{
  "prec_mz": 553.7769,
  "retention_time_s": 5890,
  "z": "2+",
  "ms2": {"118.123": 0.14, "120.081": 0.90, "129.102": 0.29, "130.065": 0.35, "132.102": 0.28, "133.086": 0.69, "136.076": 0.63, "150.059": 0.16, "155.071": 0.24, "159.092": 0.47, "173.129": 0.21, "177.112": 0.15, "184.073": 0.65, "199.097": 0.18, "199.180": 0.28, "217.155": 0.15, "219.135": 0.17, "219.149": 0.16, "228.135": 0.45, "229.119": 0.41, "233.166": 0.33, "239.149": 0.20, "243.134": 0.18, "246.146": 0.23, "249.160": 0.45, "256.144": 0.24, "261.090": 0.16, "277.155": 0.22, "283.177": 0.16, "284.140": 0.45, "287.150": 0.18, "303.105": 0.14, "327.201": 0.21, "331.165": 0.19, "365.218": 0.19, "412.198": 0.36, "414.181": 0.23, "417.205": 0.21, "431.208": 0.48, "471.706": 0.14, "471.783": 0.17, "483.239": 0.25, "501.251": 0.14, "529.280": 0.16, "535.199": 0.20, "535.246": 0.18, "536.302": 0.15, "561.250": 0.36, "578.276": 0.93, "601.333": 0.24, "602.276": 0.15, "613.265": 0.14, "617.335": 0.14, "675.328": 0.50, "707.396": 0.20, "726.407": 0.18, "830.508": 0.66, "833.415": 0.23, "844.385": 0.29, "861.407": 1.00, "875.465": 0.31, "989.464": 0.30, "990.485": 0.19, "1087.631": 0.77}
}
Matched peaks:
* 246.146 = y2
* 529.280 = y4
* 431.208 = b4
* 578.276 = b5
* 675.328 = b6
* 861.407 = b7
* 989.464 = b8
* 228.135 = y2-H2O
* 229.119 = y2-NH3
* 414.181 = b4-NH3
* 561.250 = b5-NH3
* 844.385 = b7-NH3
* 833.415 = a7
* 412.198 = int PWQ
* 120.081 = immonium F
* 159.092 = immonium W
Interpretation: KMGNFPWQV (0.99)
Modified residues: none
Theoretical neutral mass: 1105.5379 Da
Precursor error: +1.2 ppm
Matched intensity: 37%
Cleavages seen: 5 of 8
Source protein: Complement C1r subcomponent (C1R, P00736)
Organism: Homo sapiens
Precursor neutral mass: 1105.539 Da

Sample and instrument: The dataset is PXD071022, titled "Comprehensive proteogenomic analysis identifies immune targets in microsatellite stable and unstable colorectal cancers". Species: Homo sapiens. Conditions of this sample: material: primary tumor tissue (rectum); clinical group: rectum adenocarcinoma; extract: HLA class I peptides (W6/32 immunoprecipitation). Digestion enzyme: none used. The measurements were made on Orbitrap Ascend.